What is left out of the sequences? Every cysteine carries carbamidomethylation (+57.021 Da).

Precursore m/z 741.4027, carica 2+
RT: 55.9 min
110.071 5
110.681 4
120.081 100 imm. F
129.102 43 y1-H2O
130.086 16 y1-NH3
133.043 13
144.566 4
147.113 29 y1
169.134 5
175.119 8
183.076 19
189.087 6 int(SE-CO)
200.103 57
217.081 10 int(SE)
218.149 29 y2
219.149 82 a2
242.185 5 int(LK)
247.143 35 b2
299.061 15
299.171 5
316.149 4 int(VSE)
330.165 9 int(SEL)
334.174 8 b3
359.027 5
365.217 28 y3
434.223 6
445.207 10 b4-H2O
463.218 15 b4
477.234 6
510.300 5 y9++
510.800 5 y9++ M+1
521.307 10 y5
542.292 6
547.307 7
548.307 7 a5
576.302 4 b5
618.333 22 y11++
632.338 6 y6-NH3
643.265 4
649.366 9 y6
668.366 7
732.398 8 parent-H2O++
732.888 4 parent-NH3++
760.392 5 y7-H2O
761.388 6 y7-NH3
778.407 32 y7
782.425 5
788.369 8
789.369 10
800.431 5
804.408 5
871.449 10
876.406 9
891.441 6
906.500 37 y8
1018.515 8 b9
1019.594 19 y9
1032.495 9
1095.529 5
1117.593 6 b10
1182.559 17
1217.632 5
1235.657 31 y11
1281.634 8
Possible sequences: {"FVSELKEQGVFAK": "99%"}
Mods: none | Monoisotopic mass: 1480.7926 Da | Error: -1.2 ppm | Bond coverage: 11 of 12 | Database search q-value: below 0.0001 | Precursor neutral mass: 1480.791 Da

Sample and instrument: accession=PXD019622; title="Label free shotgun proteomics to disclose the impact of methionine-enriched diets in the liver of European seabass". Taxon: Dicentrarchus labrax. The protease used was trypsin. Source instrument: Q Exactive.